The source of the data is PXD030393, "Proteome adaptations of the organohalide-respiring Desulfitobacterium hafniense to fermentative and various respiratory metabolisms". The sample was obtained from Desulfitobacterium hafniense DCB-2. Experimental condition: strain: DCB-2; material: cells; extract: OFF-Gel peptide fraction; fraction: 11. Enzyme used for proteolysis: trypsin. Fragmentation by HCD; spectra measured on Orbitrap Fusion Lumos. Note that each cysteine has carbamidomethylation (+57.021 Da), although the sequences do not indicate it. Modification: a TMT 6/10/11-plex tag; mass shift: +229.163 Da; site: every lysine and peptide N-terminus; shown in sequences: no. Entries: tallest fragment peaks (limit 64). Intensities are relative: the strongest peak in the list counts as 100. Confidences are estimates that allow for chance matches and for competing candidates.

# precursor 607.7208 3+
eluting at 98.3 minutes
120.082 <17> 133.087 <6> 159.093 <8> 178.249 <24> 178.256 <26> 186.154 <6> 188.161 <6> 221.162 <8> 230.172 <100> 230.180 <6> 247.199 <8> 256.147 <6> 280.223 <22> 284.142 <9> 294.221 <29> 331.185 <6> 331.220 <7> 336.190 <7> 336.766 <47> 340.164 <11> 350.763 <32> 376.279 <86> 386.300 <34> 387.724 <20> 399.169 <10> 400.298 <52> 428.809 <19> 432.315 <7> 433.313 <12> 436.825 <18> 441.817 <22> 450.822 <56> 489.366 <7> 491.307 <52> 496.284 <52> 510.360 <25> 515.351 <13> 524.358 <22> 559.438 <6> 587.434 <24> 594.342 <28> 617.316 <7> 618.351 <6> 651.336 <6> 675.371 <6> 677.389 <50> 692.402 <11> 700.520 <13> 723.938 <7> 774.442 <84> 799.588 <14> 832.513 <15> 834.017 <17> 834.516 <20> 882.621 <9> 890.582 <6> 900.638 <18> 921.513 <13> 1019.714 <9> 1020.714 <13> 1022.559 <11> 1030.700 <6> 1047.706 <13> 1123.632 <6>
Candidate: KIVTFPWDK, 0.99
Modified residues: only the fixed ones; Elemental formula: C80[13C]12H144N15[15N]3O19; Error: +13.0 ppm; Intensity explained: 61%; Cleavages seen: 8 of 8; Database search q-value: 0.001; Protein: nitrite reductase (cytochrome; ammonia-forming) (Dhaf_4234, B8FUH1); Protein positions: 206-214; Organism: Desulfitobacterium hafniense; Neutral mass: 1820.141 Da; Order taken from the database: none
Annotated peaks:
  120.082 immonium F
  159.093 immonium W
  230.172 cleaved tag
  256.147 int. PW-28
  284.142 int. PW
  294.221 b1^2
  350.763 b2^2
  376.279 y1
  387.724 y4^2
  399.169 int. PWD
  400.298 b3^2
  441.817 b4-18^2
  450.822 b4^2
  491.307 y2
  515.351 b5-18^2
  524.358 b5^2
  559.438 a1
  587.434 b1
  677.389 y3
  700.520 b2
  774.442 y4
  799.588 b3
  882.621 b4-18
  900.638 b4
  921.513 y5
  1019.714 a5
  1022.559 y6
  1047.706 b5